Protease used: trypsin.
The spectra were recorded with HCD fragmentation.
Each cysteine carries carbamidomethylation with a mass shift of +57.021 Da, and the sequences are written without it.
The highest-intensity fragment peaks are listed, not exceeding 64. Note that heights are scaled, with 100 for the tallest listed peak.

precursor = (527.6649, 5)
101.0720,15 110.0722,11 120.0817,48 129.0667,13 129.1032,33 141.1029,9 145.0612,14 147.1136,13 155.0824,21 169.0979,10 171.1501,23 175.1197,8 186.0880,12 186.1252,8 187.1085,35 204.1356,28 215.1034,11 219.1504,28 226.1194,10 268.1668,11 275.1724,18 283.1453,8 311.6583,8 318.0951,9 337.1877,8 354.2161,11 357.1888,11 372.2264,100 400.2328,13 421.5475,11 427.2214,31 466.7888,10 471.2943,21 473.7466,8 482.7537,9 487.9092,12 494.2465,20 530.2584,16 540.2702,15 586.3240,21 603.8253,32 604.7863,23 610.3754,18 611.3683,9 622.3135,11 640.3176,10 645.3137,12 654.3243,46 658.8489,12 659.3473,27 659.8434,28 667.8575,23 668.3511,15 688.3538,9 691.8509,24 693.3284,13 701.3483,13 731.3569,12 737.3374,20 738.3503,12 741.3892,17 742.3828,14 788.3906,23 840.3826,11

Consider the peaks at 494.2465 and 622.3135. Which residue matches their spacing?
Difference 128.0670, in line with glutamine (Q) (residue mass 128.0586).

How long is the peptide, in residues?
Its length is 25 residues.

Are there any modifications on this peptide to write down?
Modifications to report: none.

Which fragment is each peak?
147.1136: y1; 204.1356: y2; 275.1724: y3; 372.2264: y4; 471.2943: y5; 586.3240: y6; 701.3483: y7; 788.3906: y8; 357.1888: b3; 494.2465: b4; 622.3135: b5; 311.6583: b5^2+; 737.3374: b6; 482.7537: b8^2+; 540.2702: b9^2+; 604.7863: b10^2+; 654.3243: b11^2+; 731.3569: b13^2+; 487.9092: b13^3+; 645.3137: b18^3+; 129.1032: y1-H2O; 186.1252: y2-H2O; 187.1085: y2-NH3; 354.2161: y4-H2O; 473.7466: b8-H2O^2+; 129.0667: internal AG; 141.1029: internal PA-CO; 145.0612: internal SG; 155.0824: internal PG; 169.0979: internal PA; 186.0880: internal GQ; 215.1034: internal VD; 226.1194: internal PAG; 268.1668: internal PGL; 318.0951: internal SDD; 101.0720: imm(Q); 110.0722: imm(H)

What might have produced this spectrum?
RAEHQDKVDEVPGLSGQSDDVPAGK (confident)

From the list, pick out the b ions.
b3, b4, b5, b6, b8, b9, b10, b11, b13 and b18.

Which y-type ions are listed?
y1, y2, y3, y4, y5, y6, y7 and y8.